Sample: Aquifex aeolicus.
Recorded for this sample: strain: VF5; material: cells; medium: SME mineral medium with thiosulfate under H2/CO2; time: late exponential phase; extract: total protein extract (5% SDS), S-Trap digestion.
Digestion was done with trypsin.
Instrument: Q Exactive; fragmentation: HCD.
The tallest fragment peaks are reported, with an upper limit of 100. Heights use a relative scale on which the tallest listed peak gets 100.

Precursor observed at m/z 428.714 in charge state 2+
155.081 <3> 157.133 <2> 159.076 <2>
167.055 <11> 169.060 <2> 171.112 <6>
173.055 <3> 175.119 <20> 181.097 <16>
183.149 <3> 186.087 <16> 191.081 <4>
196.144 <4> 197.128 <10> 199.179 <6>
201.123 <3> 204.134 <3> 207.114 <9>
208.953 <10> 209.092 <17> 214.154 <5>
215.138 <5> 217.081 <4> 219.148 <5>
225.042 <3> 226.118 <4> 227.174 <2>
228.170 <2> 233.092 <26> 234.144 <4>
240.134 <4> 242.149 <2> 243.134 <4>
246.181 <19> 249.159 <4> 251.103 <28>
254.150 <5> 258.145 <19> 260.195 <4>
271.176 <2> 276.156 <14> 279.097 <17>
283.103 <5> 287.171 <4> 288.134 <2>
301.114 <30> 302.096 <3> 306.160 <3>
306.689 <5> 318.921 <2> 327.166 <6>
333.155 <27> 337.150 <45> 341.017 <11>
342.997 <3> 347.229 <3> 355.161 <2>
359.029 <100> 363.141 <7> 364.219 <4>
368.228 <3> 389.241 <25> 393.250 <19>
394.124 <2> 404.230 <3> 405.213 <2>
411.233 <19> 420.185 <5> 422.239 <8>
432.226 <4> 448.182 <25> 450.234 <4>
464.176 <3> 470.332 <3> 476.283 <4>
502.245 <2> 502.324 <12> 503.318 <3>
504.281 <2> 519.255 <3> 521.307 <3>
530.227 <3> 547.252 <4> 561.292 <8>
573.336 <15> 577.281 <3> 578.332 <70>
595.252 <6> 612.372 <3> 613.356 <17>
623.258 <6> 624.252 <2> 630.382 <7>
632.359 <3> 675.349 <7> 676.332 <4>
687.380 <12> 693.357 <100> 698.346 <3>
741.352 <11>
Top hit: YDGQFVK 99%
Modified residues: none
Calculated monoisotopic mass: 855.4127 Da
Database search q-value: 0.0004
Organism: Aquifex aeolicus
Matched peaks: y6 (693.357), y5 (578.332), internal DGQ (301.114), a2 (251.103), internal GQF (333.155), internal DGQF (448.182), y3 (393.250), y2 (246.181), b2 (279.097), y6-18 (675.349), internal GQFV (432.226), y6-17 (676.332), y4 (521.307), b4 (464.176), y2-18 (228.170), y4-17 (504.281)